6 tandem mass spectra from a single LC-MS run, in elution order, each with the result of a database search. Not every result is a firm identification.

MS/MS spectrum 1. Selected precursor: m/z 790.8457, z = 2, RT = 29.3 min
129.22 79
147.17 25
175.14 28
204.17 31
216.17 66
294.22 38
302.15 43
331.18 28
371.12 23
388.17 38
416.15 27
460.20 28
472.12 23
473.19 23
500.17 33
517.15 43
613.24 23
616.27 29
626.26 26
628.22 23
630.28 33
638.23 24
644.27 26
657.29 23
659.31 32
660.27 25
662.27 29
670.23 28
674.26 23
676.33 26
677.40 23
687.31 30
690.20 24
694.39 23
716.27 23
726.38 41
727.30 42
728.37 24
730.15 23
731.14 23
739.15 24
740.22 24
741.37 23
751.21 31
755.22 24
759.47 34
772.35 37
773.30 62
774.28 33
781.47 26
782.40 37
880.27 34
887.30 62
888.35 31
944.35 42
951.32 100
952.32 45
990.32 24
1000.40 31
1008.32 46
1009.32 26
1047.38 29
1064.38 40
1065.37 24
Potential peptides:
1) TND(+57.02)EIAENDEVM(+15.99)K	65%
2) (+57.02)-TNDEIAENDEVM(+15.99)K	5%
The fragments leave the site open.
Peak assignments, assuming the first:
y(1) 147.17
b(2) 216.17
y(2) 294.22
b(3)-NH3 371.12
b(3) 388.17
b(4)-NH3 500.17
b(4) 517.15
b(5)-NH3 613.24
b(5) 630.28
y(6) 751.21
y(7) 880.27
b(8) 944.35
y(8) 951.32
y(8) 13C 952.32
y(9)-NH3 1047.38
y(9) 1064.38
y(9) 13C 1065.37

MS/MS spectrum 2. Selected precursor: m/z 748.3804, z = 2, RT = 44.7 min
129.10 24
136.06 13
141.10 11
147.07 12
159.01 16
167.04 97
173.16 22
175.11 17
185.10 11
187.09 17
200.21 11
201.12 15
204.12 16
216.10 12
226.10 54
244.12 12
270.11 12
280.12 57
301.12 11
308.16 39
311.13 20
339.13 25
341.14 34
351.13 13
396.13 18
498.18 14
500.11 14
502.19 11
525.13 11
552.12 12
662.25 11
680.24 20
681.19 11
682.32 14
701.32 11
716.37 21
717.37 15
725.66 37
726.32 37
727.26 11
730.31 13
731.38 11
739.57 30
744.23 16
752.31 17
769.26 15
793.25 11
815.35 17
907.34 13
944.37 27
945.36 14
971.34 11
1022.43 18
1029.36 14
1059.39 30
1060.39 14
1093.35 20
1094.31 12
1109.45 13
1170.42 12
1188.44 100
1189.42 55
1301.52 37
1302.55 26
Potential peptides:
1) H(+57.02)LEDENATLLQR	70%
2) (+57.02)-HLEDENATLLQR	5%
The fragments leave the site open.
Peak assignments, assuming the first:
a(1) 167.04
y(1) 175.11
a(2) 280.12
b(2) 308.16
y(6)++ 351.13
b(4) 552.12
b(5) 681.19
y(6) 701.32
y(7) 815.35
y(8) 944.37
y(8) 13C 945.36
y(9) 1059.39
y(9) 13C 1060.39
y(10)-H2O 1170.42
y(10) 1188.44
y(10) 13C 1189.42
y(11) 1301.52
y(11) 13C 1302.55

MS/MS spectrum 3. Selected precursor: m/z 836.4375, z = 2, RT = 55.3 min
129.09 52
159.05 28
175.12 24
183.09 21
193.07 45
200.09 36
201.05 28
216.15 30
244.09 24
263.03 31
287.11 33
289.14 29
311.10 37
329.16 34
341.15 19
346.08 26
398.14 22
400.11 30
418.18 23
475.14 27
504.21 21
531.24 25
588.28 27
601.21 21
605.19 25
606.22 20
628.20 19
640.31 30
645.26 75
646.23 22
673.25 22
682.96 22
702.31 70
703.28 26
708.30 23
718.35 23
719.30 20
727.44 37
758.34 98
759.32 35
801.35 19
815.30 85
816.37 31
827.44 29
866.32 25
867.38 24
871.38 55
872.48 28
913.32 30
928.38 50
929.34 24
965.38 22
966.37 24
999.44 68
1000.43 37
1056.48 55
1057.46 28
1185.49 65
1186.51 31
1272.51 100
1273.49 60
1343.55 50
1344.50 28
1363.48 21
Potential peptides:
1) LSQASE(+57.02)QIINLENR	80%
2) LSQASEQIINLE(+57.02)NR	5%
The fragments leave the site open.
Peak assignments, assuming the first:
y(1) 175.12
b(2)-H2O 183.09
b(2) 201.05
y(2) 289.14
b(3)-H2O 311.10
b(3) 329.16
b(4) 400.11
y(3) 418.18
y(4) 531.24
y(5)-NH3 628.20
y(5) 645.26
y(5) 13C 646.23
b(6) 673.25
y(6) 758.34
y(6) 13C 759.32
b(7) 801.35
precursor-H2O++ 827.44
y(7) 871.38
y(7) 13C 872.48
y(8) 999.44
y(8) 13C 1000.43
y(9) 1185.49
y(9) 13C 1186.51
y(10) 1272.51
y(10) 13C 1273.49
y(11) 1343.55
y(11) 13C 1344.50

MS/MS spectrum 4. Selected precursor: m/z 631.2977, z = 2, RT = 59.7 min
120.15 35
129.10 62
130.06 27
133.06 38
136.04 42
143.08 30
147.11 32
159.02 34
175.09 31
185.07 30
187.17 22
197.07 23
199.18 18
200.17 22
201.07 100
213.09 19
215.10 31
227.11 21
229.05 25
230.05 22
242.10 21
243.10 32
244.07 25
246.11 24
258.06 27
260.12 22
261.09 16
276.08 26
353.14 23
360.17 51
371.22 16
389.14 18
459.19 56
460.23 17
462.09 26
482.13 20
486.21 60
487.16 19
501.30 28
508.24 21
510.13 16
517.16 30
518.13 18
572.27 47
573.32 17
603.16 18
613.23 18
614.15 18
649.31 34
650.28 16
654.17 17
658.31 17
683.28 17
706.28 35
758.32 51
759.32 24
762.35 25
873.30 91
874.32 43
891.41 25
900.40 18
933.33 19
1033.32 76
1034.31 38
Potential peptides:
1) DLC(+57.02)DE(+57.02)LVNAR	75%
Peak assignments:
y(1) 175.09
a(2) 201.07
b(2) 229.05
y(2) 246.11
y(3) 360.17
b(3) 389.14
y(4) 459.19
y(4) 13C 460.23
y(8)++ 517.16
y(5) 572.27
y(5) 13C 573.32
y(6) 758.32
y(6) 13C 759.32
y(7) 873.30
y(7) 13C 874.32
y(8) 1033.32
y(8) 13C 1034.31

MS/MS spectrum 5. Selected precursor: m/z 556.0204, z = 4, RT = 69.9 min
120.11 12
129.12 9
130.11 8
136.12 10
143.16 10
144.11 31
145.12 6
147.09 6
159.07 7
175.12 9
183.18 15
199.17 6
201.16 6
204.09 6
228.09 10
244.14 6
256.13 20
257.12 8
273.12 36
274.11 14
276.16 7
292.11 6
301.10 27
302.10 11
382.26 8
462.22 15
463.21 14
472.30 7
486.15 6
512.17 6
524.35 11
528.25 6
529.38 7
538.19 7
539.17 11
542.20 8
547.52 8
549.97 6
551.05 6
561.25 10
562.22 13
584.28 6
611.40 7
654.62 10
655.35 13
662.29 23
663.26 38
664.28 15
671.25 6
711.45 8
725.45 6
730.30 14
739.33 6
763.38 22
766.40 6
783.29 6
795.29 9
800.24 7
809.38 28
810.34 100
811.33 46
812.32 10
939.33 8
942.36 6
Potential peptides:
1) KDPNSEELSYDVH(+57.02)FWIGK	35%
Peak assignments:
imm F 120.11
y(1)-H2O 129.12
imm Y 136.12
y(1) 147.09
y(2) 204.09
b(4)++ 228.09
b(2) 244.14
y(7)++ 472.30
b(5)-H2O 524.35
b(5) 542.20
y(9)++ 611.40
b(6) 671.25
y(11)++ 711.45
b(7)-NH3 783.29
b(7) 800.24

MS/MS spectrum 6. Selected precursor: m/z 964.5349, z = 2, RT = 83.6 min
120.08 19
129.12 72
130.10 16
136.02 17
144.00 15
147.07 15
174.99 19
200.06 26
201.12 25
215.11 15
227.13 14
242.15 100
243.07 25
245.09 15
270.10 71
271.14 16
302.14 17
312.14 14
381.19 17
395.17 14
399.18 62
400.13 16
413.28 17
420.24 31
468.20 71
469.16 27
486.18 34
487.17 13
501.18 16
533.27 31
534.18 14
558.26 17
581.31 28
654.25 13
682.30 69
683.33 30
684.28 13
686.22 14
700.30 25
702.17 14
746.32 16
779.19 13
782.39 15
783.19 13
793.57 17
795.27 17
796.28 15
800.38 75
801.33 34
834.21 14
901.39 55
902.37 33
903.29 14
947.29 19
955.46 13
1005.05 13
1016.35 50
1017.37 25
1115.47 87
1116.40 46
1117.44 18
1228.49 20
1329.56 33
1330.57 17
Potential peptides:
1) (+57.02)-VLESITIVDTPGILSGEK	60%
Peak assignments:
a(1) 129.12
y(1) 147.07
a(2) 242.15
b(2) 270.10
b(3)-H2O 381.19
b(3) 399.18
b(3) 13C 400.13
y(4) 420.24
b(4)-H2O 468.20
b(4)-H2O 13C 469.16
b(4) 486.18
b(4) 13C 487.17
y(5) 533.27
y(5) 13C 534.18
y(11)++ 558.26
b(5)-H2O 581.31
b(6)-H2O 682.30
b(6)-H2O 13C 683.33
y(7)-NH3 686.22
b(6) 700.30
y(8)-H2O 782.39
y(8) 800.38
y(8) 13C 801.33
y(9) 901.39
y(9) 13C 902.37
precursor-H2O++ 955.46
y(10) 1016.35
y(10) 13C 1017.37
y(11) 1115.47
y(11) 13C 1116.40
y(12) 1228.49
y(13) 1329.56
y(13) 13C 1330.57

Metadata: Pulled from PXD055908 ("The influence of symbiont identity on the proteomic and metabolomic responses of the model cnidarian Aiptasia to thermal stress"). organism=Exaiptasia diaphana. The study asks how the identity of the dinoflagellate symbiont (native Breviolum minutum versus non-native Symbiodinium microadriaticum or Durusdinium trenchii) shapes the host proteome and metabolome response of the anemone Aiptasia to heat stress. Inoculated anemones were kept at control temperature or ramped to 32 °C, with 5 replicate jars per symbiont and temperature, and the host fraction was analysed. Recorded for this sample: material: host tissue fraction (symbionts removed). Proteins were subjected to digestion with trypsin. Fragmentation was carried out by HCD, with Orbitrap Fusion Lumos as the instrument. Expect fragment mass errors of up to 0.5 m/z.